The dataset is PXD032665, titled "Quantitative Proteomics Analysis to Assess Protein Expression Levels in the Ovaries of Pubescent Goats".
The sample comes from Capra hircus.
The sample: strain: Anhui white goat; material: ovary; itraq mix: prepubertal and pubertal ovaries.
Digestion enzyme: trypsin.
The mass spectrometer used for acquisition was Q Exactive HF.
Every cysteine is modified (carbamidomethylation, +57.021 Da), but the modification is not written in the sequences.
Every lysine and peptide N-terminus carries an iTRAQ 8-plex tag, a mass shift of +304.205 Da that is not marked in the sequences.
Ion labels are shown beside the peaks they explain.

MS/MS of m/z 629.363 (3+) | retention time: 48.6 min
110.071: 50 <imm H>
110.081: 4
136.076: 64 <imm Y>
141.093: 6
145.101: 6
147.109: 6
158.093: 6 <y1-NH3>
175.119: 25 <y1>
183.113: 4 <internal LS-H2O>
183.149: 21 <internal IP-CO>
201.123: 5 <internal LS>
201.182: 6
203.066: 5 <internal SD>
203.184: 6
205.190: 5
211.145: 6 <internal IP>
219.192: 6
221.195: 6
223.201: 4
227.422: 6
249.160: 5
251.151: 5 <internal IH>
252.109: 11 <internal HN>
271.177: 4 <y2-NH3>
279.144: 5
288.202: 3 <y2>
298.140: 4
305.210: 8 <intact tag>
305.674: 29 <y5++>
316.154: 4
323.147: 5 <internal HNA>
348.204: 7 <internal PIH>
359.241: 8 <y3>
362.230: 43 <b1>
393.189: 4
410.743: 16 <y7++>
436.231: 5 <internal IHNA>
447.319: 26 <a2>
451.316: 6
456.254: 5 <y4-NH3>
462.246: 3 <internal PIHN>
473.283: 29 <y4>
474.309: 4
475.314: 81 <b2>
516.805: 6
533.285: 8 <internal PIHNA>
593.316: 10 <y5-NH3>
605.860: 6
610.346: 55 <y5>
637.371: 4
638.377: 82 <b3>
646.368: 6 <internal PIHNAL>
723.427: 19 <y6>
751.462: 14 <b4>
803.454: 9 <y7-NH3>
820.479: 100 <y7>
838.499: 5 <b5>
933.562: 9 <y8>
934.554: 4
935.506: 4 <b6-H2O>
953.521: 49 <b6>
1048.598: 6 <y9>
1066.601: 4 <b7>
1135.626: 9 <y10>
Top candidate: GLYLSDIPIHNALR (prob. 99%)
Calculated mass: 1885.0728 Da
Backbone bonds with an ion: 13 of 13
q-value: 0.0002
Observed mass: 1885.067 Da